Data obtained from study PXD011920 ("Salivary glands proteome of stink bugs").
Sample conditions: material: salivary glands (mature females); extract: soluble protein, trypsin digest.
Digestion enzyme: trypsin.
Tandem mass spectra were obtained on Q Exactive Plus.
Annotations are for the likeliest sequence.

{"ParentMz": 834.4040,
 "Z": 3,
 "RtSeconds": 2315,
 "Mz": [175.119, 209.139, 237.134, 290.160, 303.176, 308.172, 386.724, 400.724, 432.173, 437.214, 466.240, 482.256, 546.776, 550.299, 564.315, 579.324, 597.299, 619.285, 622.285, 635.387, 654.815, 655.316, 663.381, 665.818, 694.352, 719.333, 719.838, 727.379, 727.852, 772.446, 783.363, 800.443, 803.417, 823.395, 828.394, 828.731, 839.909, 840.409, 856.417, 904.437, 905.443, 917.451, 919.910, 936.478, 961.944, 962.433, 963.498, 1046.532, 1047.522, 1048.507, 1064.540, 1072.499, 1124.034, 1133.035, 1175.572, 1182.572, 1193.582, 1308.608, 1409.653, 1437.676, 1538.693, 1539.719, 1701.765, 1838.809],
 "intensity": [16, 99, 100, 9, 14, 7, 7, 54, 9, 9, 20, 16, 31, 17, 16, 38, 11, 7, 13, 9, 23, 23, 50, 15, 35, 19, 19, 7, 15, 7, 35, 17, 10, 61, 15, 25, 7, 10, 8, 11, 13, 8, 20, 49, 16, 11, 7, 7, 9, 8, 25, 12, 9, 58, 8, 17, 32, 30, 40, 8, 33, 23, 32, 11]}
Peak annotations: 237.134 = b2, 209.139 = a2, 823.395 = y6, 1133.035 = y18++, 400.724 = b7++, 663.381 = b6, 936.478 = y7, 1409.653 = y11, 579.324 = y4, 694.352 = y5, 783.363 = b13++, 1538.693 = y12, 1701.765 = y13, 546.776 = b9++, 828.731 = parent-NH3+++, 1064.540 = y8, 655.316 = b11++ isotope, 654.815 = b11++, 466.240 = y3, 919.910 = y14++, 719.838 = b12++ isotope, 719.333 = b12++, 800.443 = b7, 1182.572 = y19++, 550.299 = b5, 175.119 = y1, 482.256 = b8++, 961.944 = b16++, 828.394 = parent-H2O+++, 303.176 = y2, 597.299 = b10++, 1838.809 = y14, 840.409 = b14++ isotope, 290.160 = b3-H2O, 635.387 = a6, 437.214 = b4, 1124.034 = y18-H2O++, 1437.676 = b12, 1046.532 = y8-H2O, 839.909 = b14++, 963.498 = b8, 772.446 = a7, 308.172 = b3
Candidate: HVAELLHYETDEQLEDLYQR, 99%
Chemical formula: C110H165N29O38 | Monoisotopic mass: 2500.1870 Da | Precursor error: +1.3 ppm | Backbone bonds with an ion: 19 of 19 | Residues whose order the peaks leave open: none